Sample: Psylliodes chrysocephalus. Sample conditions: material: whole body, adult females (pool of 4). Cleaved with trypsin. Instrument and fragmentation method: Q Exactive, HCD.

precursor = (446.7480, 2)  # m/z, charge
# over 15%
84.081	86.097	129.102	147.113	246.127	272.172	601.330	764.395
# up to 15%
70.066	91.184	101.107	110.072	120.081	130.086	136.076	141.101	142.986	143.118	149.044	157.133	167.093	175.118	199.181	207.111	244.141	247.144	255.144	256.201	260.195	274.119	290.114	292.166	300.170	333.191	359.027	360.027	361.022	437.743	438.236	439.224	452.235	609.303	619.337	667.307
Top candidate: KYSLEPR, 0.90
Elemental formula: C40H65N11O12; Precursor mass error: +0.0 ppm; Share of listed intensity explained: 48%; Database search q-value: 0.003; Protein match: Trifunctional enzyme subunit alpha, mitochondrial (PSYICH_LOCUS4018, A0A9P0CMP8); Organism: Psylliodes chrysocephalus; Precursor neutral mass: 891.481 Da; Stretches of unproven order: S3-E5
Fragment matches:
70.07 → Imm-P
84.08 → Imm-K-NH3
86.10 → Imm-L/I
101.11 → a1
136.08 → Imm-Y
175.12 → y1
255.14 → y2-NH3
272.17 → y2
292.17 → b2
437.74 → parent-H2O^2+
438.24 → parent-NH3^2+
601.33 → y5
764.40 → y6